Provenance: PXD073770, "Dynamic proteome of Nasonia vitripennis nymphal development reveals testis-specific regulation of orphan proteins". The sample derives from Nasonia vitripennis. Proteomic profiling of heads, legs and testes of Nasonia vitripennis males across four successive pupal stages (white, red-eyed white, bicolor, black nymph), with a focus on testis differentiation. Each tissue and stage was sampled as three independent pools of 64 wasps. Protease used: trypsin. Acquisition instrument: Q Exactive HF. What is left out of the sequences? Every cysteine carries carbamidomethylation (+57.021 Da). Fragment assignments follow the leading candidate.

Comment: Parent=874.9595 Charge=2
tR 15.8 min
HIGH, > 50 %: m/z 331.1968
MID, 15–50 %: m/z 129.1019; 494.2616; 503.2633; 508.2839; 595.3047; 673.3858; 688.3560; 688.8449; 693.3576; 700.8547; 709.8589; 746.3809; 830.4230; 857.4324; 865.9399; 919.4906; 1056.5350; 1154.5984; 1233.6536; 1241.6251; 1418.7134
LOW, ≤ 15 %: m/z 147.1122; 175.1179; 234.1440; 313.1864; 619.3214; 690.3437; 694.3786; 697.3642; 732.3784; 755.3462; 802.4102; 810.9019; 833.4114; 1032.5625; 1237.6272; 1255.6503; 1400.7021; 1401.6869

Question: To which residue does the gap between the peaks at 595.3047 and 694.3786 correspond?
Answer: The separation is 99.0739, consistent with valine (V) at residue mass 99.0684.

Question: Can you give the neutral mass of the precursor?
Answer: 1747.904 Da. Working: subtract the proton mass 1.00728 from the m/z, then multiply by 2.

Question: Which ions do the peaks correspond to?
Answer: 129.1019 [y1-18] | 147.1122 [y1] | 234.1440 [y2] | 313.1864 [y3-18] | 331.1968 [y3] | 494.2616 [y4] | 508.2839 [b4] | 595.3047 [y5] | 619.3214 [b11-18(2+)] | 693.3576 [b6] | 694.3786 [y6] | 700.8547 [b12-18(2+)] | 709.8589 [b12(2+)] | 746.3809 [y13(2+)] | 810.9019 [y14(2+)] | 830.4230 [b7] | 865.9399 [precursor-18(2+)] | 919.4906 [y8] | 1056.5350 [y9] | 1154.5984 [b10] | 1237.6272 [b11-18] | 1241.6251 [y11] | 1255.6503 [b11] | 1400.7021 [b12-18] | 1401.6869 [b12-17] | 1418.7134 [b12]

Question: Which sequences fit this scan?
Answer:
1. KELHGQHPQVTYPSK | confident

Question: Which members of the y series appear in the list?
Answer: y1, y2, y3, y4, y5, y6, y8, y9, y11, y13 and y14.

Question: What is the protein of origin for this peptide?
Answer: Cleavage and polyadenylation specificity factor subunit 6 (A0A7M7GAM9), residues 153 to 167; the same sequence is also encoded elsewhere (other genes: 6).